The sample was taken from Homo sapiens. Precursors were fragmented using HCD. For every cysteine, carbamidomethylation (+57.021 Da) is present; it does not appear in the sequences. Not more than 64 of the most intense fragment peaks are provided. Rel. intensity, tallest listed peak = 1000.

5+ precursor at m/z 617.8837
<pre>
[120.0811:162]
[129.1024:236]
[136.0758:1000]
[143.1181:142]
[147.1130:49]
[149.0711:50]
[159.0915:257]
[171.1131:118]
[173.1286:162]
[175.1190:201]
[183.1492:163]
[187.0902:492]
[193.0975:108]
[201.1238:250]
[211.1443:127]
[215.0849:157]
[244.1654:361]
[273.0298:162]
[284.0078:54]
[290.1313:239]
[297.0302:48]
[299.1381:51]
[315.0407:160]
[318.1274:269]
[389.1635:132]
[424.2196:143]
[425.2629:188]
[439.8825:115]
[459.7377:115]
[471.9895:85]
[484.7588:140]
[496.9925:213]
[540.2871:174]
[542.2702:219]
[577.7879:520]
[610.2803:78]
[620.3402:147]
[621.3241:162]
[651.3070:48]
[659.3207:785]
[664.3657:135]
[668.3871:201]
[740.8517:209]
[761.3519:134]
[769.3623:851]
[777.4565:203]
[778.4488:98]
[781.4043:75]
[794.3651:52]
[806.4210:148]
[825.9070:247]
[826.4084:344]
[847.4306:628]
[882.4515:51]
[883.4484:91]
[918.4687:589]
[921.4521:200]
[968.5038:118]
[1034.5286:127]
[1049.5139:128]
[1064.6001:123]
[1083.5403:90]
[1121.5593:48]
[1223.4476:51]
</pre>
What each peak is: 175.1190 [y1 +R]; 425.2629 [y3 +HL]; 540.2871 [y4 +D]; 668.3871 [y5 +K]; 968.5038 [y7 +NW]; 484.7588 [y7++]; 1083.5403 [y8 +D]; 542.2702 [y8++]; 577.7879 [y9++ +A]; 659.3207 [y10++ +Y]; 439.8825 [y10+++]; 740.8517 [y11++ +Y]; 769.3623 [y12++ +G]; 825.9070 [y13++ +L]; 882.4515 [y14++ +L]; 794.3651 [b15-NH3++]; 143.1181 [int(LG-CO)]; 171.1131 [int(LG)]; 183.1492 [int(PL-CO)]; 211.1443 [int(PL)]; 136.0758 [immonium Y]; 159.0915 [immonium W]; 826.4084 [y13++ 13C]
Call: VSCGTSQKESCPLLGYYADNWKDHLR with an M+1 precursor (possible); VSCGTSQ[+0.9840]KESCPLLGYYADNWKDHLR (possible)
Deamidation and a 13C precursor both add about 1 Da.
From protein: Lipase member H (LIPH, Q8WWY8); Position in protein: 282-307; Organism: Homo sapiens; Measured neutral mass: 3084.382 Da (M+1 peak)